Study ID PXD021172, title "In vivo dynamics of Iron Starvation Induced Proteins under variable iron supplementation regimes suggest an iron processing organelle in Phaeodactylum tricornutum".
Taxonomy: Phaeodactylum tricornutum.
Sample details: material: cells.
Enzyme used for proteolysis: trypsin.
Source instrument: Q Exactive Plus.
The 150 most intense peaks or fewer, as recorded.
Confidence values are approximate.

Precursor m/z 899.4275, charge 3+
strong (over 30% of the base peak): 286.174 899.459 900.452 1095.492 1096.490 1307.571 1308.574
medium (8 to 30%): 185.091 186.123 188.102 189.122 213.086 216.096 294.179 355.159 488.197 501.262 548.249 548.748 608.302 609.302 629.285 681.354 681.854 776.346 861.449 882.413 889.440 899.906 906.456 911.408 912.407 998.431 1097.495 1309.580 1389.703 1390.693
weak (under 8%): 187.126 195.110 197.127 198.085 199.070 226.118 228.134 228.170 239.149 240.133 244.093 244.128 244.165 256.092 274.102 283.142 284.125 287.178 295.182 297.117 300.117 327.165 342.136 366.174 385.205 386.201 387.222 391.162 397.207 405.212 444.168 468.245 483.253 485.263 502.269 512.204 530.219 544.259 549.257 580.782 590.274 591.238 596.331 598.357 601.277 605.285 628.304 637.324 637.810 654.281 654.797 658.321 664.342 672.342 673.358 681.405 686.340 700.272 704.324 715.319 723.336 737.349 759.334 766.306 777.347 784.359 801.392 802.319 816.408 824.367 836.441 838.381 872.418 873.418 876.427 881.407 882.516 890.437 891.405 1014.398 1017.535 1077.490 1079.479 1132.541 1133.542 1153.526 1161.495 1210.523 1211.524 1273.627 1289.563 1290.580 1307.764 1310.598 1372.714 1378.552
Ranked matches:
* (+57.02)-KAEDQFLKDGTVPDPSSTDNAEFK 80%
* K(+57.02)AEDQFLKDGTVPDPSSTDNAEFK 10%
Species: Phaeodactylum tricornutum; Observed mass: 2695.261 Da
Peak assignments under the best match: 185.09 (b3-17^2+) | 186.12 (b1) | 187.13 (b1 isotope) | 197.13 (int(VP)) | 213.09 (int(PD)) | 216.10 (int(DQ-28)) | 239.15 (b2-18) | 240.13 (b2-17) | 244.09 (int(DQ)) | 244.13 (int(KD)) | 256.09 (int(DGT-18)) | 274.10 (int(DGT)) | 294.18 (y2) | 295.18 (y2 isotope) | 300.12 (int(DPS)) | 386.20 (b3) | 391.16 (int(DQF)) | 405.21 (y3-18) | 444.17 (int(AEDQ)) | 488.20 (int(PSSTD)) | 548.25 (y10^2+) | 548.75 (y10^2+ isotope) | 608.30 (y5) | 609.30 (y5 isotope) | 629.29 (b5) | 654.28 (y12^2+) | 686.34 (b12-18^2+) | 723.34 (y6) | 759.33 (b6-17) | 776.35 (b6) | 777.35 (b6 isotope) | 801.39 (b14^2+) | 824.37 (y7) | 861.45 (a7) | 872.42 (b7-17) | 873.42 (b7-17 isotope) | 889.44 (b7) | 890.44 (b7 isotope) | 911.41 (y8) | 912.41 (y8 isotope) | 998.43 (y9) | 1017.54 (b8) | 1077.49 (y10-18) | 1095.49 (y10) | 1096.49 (y10 isotope) | 1097.50 (y10 2nd isotope) | 1132.54 (b9) | 1133.54 (b9 isotope) | 1210.52 (y11) | 1211.52 (y11 isotope) | 1289.56 (y12-18) | 1307.57 (y12) | 1308.57 (y12 isotope) | 1309.58 (y12 2nd isotope) | 1389.70 (b12)